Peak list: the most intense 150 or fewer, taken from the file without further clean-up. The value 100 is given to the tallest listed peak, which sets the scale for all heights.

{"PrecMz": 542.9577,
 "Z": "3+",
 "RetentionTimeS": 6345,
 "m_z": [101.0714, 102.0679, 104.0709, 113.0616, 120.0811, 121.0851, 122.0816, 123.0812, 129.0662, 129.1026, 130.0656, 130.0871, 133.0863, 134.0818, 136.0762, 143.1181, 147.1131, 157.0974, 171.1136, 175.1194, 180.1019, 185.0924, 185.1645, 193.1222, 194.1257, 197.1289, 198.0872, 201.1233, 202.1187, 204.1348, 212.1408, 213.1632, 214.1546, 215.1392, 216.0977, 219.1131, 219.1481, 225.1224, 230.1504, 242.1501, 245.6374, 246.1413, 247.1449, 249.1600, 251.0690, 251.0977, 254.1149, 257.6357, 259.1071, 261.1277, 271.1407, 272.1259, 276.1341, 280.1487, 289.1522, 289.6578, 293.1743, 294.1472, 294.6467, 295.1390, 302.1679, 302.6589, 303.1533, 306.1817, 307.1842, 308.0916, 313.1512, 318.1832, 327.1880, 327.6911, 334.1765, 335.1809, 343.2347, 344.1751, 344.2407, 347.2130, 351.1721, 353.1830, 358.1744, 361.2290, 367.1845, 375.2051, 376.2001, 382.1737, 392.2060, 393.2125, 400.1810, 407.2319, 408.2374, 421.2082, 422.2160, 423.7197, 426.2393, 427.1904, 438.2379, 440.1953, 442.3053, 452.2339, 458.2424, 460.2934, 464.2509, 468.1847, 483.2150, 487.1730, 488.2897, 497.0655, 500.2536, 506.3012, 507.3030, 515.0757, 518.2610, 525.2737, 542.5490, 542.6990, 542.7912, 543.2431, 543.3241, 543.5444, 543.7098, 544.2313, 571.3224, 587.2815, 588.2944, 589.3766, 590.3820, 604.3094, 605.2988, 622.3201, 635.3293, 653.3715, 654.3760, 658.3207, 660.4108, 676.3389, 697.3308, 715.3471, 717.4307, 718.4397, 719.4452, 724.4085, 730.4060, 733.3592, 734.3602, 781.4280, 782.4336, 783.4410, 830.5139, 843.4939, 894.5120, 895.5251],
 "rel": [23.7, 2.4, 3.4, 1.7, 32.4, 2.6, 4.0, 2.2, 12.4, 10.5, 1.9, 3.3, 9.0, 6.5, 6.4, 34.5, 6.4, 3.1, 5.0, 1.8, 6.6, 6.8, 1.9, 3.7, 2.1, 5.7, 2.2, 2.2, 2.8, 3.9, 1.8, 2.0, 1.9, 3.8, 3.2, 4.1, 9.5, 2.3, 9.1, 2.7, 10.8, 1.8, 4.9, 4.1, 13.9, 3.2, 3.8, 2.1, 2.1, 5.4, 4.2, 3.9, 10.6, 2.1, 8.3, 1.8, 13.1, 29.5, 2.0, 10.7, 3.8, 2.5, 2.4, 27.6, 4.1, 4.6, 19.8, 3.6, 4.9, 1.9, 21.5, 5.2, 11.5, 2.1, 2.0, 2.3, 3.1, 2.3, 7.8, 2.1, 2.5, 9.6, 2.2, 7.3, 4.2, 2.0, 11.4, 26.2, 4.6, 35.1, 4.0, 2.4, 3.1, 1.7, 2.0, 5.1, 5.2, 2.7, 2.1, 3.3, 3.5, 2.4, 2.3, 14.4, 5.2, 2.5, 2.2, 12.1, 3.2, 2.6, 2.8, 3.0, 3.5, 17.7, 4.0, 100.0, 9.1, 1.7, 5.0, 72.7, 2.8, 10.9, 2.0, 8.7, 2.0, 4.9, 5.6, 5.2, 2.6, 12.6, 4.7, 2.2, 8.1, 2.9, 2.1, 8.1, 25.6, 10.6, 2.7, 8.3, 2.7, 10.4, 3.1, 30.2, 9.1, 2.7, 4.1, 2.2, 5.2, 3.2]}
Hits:
1. [Carbamidomethyl]-LYSPSQIGAFVLM[Oxidation]K 0.85
Modified residues: carbamidomethylation on the N-terminus and oxidation on M13 | Elemental formula: C75H119N17O21S | Calculated mass: 1625.8487 Da | Precursor error: +1.6 ppm | Intensity explained: 55% | Cleavages seen: 13 of 13 | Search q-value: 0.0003 | Taxon: Homo sapiens | Residues the ladder does not order: none
Fragment ions:
- b3, 421.2082
- a1, 143.1181
- Imm-F, 120.0811
- y7, 781.4280
- y2, 294.1472
- a2, 306.1817
- y3, 407.2319
- y7-CH4SO, 717.4307
- Imm-Q, 101.0714
- b2, 334.1765
- int(PSQ), 313.1512
- y5, 653.3715
- int(GA), 129.0662
- y4, 506.3012
- y3-CH4SO, 343.2347
- int(SPSQ), 400.1810
- b5-H2O, 587.2815
- int(PSQ-H2O), 295.1390
- y7-CH4SO M+1, 718.4397
- int(GAF), 276.1341
- y1-H2O, 129.1026
- b6, 733.3592
- int(GAFV), 375.2051
- int(FV-CO), 219.1481
- y7 M+1, 782.4336
- y2-CH4SO, 230.1504
- y6, 724.4085
- b6-H2O, 715.3471
- y6-CH4SO, 660.4108
- int(SP), 185.0924
- Imm-Y, 136.0762
- y1, 147.1131
- b5, 605.2988
- int(LM[Oxidation]), 261.1277
- y4-CH4SO, 442.3053
- b2 M+1, 335.1809
- y4-H2O, 488.2897
- y8, 894.5120
- b1, 171.1136
- y5^2, 327.1880
- int(FV), 247.1449
- y5 M+1, 654.3760
- y3 M+1, 408.2374
- y8-CH4SO, 830.5139
- a2 M+1, 307.1842
- int(AF), 219.1131
- int(SPS), 272.1259
- int(SPS-H2O), 254.1149
- int(AFV), 318.1832
- y1-NH3, 130.0871
- int(SQ), 216.0977
- y4 M+1, 507.3030
- int(SP-CO), 157.0974
- b6 M+1, 734.3602
- b4, 518.2610
- y7-CH4SO M+2, 719.4452
- int(QI), 242.1501
- y7 M+2, 783.4410
- Imm-F M+1, 121.0851
- b4-H2O, 500.2536
- int(SQ-H2O), 198.0872
- y3-CH4SO M+1, 344.2407
- int(QI-CO), 214.1546
- y5^2 M+1, 327.6911

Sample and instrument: The biological source of the sample is Homo sapiens. Recorded for this sample: material: CD4+ T helper cells (TH0 culture); treatment: no UV crosslinking; extract: oligo-dT RNA interactome capture eluate, RNase treated. The digesting enzyme was trypsin. Spectra were recorded on Q Exactive HF using HCD fragmentation.